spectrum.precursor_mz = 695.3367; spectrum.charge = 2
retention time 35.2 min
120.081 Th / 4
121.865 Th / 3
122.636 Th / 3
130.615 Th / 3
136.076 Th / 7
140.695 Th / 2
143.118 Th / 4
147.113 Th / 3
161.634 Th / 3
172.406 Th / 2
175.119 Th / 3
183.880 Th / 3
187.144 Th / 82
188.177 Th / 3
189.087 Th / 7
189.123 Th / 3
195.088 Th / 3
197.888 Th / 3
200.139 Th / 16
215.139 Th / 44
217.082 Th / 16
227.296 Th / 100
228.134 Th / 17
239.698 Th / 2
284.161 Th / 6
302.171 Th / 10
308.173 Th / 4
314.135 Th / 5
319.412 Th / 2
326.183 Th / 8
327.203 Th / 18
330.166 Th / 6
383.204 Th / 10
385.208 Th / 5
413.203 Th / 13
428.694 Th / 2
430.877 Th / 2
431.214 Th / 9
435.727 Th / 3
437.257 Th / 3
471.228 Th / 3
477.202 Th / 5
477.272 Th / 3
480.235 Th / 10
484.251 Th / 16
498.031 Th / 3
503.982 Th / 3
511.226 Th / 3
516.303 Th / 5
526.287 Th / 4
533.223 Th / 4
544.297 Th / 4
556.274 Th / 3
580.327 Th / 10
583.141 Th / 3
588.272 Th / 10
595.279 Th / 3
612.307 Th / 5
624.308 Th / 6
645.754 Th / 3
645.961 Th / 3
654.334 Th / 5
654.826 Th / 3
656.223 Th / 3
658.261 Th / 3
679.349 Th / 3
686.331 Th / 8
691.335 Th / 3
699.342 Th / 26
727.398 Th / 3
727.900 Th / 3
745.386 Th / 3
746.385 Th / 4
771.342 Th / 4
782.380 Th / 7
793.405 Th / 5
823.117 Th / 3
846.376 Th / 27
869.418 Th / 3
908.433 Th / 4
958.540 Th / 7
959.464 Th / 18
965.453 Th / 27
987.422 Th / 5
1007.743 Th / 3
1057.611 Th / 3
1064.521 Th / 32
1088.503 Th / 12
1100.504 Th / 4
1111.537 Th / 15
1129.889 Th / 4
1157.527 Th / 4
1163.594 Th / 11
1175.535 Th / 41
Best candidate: TLSELM(ox)SQTGHLG
Estimated confidence: 0.99
Calculated mass: 1388.6606 Da | Mass error: -1.2 ppm | Intensity explained: 53% | Backbone bonds with an ion: 10 of 12 | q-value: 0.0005 | Source protein: Laminin subunit alpha-5 (LAMA5, O15230) | Protein positions: 2288-2300 | Protein's organism: Homo sapiens | Specificity: one end was not made by the enzyme | Stretches of unproven order: T1-L2, L12-G13
Assignments:
y2	189.12
y3	326.18
y4	383.20
y5	484.25
y6	612.31
y7	699.34
y8	846.38
y9	959.46
y9²⁺	480.24
y10	1088.50
y11	1175.54
y11²⁺	588.27
b2	215.14
b3	302.17
b4	431.21
b5	544.30
b6	691.34
y3-H2O	308.17
y6-NH3	595.28
y8-CH4SO	782.38
y9-H2O²⁺	471.23
y11-CH4SO	1111.54
y11-H2O	1157.53
y11-CH4SO²⁺	556.27
b3-H2O	284.16
b4-H2O	413.20
b5-H2O	526.29
a2	187.14
a5	516.30
prec-H2O²⁺	686.33
internal SE-CO	189.09
internal GH	195.09
internal SE	217.08
internal LSE	330.17
internal SELM(ox)	477.20

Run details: In terms of species, the sample is from Homo sapiens. Enzyme used for proteolysis: trypsin. Tandem mass spectra were obtained on Orbitrap Exploris 480 by means of HCD fragmentation.